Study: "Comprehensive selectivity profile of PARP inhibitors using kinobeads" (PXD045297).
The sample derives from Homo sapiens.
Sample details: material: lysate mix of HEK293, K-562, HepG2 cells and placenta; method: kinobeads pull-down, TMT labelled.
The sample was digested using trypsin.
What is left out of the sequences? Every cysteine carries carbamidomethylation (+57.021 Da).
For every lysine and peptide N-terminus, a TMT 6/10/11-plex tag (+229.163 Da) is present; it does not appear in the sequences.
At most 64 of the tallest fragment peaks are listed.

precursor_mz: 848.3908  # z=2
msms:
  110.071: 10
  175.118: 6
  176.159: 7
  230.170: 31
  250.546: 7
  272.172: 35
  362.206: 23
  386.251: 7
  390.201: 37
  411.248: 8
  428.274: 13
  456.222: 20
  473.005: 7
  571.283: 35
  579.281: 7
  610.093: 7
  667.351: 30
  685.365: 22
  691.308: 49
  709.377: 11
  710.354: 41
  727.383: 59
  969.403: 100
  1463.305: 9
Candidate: CWDYDPSDRPR
Confidence: 99%
Mods: only the fixed ones; Molecular formula: C70[13C]4H107N20[15N]O23S; Calculated mass: 1694.7674 Da; Error: -0.2 ppm; Matched intensity: 75%; Backbone bonds with an ion: 6 of 10; From protein: Protein-tyrosine kinase 2-beta (PTK2B, Q14289); Species: Homo sapiens; Neutral mass: 1694.767 Da; Residues the ladder does not order: W2-D3, Y4-D5, P6-D8
Fragment ions: b5 at 969.403, y6 at 727.383, b3 at 691.308, y6-NH3 at 710.354, b1 at 390.201, y2 at 272.172, tag ion at 230.170, a1 at 362.206, int PSDR at 456.222, y3 at 428.274, y6-H2O at 709.377, y3-NH3 at 411.248, y1 at 175.118